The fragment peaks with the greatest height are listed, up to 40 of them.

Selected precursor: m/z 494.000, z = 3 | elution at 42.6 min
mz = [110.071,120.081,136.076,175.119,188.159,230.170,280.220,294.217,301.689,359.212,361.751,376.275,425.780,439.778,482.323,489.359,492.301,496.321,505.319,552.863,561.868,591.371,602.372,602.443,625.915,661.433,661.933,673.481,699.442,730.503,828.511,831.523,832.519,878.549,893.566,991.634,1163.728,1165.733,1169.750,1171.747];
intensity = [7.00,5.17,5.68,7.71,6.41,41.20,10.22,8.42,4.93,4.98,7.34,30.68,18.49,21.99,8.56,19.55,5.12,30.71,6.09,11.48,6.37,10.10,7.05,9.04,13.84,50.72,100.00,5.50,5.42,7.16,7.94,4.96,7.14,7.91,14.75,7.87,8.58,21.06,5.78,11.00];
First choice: (+229.16)-K(+229.16)YGALLK(+229.16)
Assignment confidence: confident
Alternatives: none in contention
Mods: a TMT 6/10/11-plex tag on the N-terminus, a TMT 6/10/11-plex tag on K1 and a TMT 6/10/11-plex tag on K7
Molecular formula: C62[13C]12H125N12[15N]3O15
Intensity explained: 39%
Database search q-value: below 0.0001
Source protein: Dimethylglycine dehydrogenase, mitochondrial (Dmgdh, Q9DBT9)
Residues: 201-207
Taxon: Mus musculus
Neutral mass: 1478.978 Da
Stretches of unproven order: none
Identified fragments: immonium Y = 136.08; tag ion = 230.17; b1^2+ = 294.22; y1 = 376.28; b4^2+ = 439.78; y2 = 489.36; b5^2+ = 496.32; b6^2+ = 552.86; y3 = 602.44; y4 = 673.48; y5 = 730.50; b4 = 878.55; y6 = 893.57; b5 = 991.63

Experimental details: The analysed material came from Mus musculus. The sample: strain: C57BL/6N; sex: male and female mixed in TMT set. Proteolysis was carried out with trypsin. Mass spectrometer: Orbitrap Exploris 240. Fragmentation method: HCD.